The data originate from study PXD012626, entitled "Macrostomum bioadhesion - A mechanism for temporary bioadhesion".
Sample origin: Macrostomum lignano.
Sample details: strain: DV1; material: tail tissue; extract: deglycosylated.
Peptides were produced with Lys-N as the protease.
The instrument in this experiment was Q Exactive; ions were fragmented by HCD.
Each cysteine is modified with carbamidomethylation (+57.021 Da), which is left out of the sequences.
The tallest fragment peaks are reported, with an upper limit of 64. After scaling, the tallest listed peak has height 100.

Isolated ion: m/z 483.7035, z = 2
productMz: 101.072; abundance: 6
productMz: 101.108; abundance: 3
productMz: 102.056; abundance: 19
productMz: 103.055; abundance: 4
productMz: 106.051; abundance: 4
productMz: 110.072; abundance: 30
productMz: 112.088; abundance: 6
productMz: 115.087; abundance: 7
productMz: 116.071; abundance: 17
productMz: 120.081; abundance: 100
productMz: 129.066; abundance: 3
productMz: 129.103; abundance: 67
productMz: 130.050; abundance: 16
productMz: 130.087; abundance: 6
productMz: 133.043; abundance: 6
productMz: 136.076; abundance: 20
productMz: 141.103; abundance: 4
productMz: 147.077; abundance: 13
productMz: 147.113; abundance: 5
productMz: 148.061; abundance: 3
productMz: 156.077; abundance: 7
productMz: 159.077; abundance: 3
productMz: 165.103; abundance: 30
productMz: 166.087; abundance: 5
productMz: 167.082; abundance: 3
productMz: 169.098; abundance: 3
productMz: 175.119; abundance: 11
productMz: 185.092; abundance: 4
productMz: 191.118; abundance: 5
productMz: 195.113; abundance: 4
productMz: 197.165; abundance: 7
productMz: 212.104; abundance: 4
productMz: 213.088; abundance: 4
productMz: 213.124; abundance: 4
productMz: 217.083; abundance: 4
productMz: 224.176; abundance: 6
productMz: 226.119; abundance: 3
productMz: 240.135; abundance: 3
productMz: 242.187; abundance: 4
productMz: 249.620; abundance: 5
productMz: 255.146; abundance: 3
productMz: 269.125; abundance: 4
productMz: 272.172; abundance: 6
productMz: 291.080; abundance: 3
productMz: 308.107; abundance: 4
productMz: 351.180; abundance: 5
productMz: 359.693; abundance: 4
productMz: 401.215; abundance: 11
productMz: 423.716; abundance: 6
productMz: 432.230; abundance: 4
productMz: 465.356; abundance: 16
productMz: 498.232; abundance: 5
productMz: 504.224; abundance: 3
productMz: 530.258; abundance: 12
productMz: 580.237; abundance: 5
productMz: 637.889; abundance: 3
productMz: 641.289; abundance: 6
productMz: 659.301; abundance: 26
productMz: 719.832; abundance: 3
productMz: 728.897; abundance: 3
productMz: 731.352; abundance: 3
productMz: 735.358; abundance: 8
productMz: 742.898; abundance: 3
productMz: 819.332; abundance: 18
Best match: FCEEERP
ID confidence: firm
Elemental formula: C40H59N11O15S | Matched intensity: 37% | Bonds covered: 6 of 6 | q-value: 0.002
Fragment assignments: 102.056: immonium E | 112.088: immonium R-NH3 | 116.071: y1 | 120.081: immonium F | 133.043: immonium C(cam) | 255.146: y2-NH3 | 272.172: y2 | 308.107: b2 | 401.215: y3 | 530.258: y4 | 641.289: y5-H2O | 659.301: y5 | 819.332: y6